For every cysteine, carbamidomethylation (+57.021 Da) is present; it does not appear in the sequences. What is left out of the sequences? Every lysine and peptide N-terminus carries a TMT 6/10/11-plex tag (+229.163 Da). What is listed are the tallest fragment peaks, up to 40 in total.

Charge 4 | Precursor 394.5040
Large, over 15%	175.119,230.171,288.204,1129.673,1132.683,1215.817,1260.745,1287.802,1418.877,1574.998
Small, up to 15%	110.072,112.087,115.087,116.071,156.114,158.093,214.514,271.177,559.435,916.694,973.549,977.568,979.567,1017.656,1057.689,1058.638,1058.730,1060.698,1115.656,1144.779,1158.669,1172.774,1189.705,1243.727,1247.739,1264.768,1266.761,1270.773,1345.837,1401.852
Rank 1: KKNNDLR
Estimated confidence: very strong
Calculated mass: 1573.9873 Da
Mass error: -0.2 ppm
Intensity explained: 56%
Cleavages seen: 4 of 6
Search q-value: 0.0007
Observed mass: 1573.987 Da
Residues whose order the peaks leave open: K1-N3
Peak labels: {"175.12": "y_1", "288.20": "y_2", "1058.73": "b_3", "1172.77": "b_4", "1287.80": "b_5", "158.09": "y_1-NH3", "271.18": "y_2-NH3", "1270.77": "b_5-NH3", "559.44": "a_1", "916.69": "a_2", "1144.78": "a_4", "1575.00": "parent", "112.09": "immonium R-NH3", "230.17": "intact tag"}

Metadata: Organism(s): Homo sapiens. The digesting enzyme was trypsin. Note that the instrument was Q Exactive HF-X. Charge deconvolution was applied to those fragments whose charge was readable.